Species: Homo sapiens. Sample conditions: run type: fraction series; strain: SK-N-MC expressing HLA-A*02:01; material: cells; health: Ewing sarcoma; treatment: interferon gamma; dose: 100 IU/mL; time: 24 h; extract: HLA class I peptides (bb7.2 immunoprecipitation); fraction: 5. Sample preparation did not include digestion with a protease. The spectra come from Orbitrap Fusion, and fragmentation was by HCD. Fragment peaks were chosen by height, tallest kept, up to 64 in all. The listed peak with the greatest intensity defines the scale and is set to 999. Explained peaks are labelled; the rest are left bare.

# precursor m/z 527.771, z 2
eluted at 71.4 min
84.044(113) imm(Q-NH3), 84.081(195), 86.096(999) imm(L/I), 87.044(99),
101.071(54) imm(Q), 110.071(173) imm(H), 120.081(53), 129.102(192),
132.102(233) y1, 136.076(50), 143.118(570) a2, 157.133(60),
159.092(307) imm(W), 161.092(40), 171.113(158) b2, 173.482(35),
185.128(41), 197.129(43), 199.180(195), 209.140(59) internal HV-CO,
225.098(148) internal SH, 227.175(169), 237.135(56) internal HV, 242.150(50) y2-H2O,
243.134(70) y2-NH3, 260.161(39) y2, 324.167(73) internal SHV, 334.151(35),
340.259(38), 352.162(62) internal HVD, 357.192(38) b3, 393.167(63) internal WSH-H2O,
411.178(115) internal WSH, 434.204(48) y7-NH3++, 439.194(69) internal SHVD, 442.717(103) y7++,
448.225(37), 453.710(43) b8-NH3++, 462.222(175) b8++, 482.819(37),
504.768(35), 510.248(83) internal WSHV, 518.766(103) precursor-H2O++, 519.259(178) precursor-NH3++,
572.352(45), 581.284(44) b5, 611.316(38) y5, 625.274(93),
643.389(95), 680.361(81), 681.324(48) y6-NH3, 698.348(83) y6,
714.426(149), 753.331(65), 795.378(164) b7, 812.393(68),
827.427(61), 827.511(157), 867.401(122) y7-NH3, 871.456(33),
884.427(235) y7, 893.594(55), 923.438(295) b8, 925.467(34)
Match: GLWSHVDQL (prob. 99%)
Molecular formula: C48H71N13O14 | Monoisotopic mass: 1053.5243 Da | Share of listed intensity explained: 69% | Bonds covered: 6 of 8 | Source protein: EMILIN-3 (EMILIN3, Q9NT22) | Location: 723-731 | Observed mass: 1053.527 Da
Likely interfering peptide: LLLAAARLAAA, 2+, precursor 527.34. Ions: y2 161.092, b2 227.175, b3 340.259, y6 572.352, y7 643.389, y8 714.426, y9 827.511, b9 893.594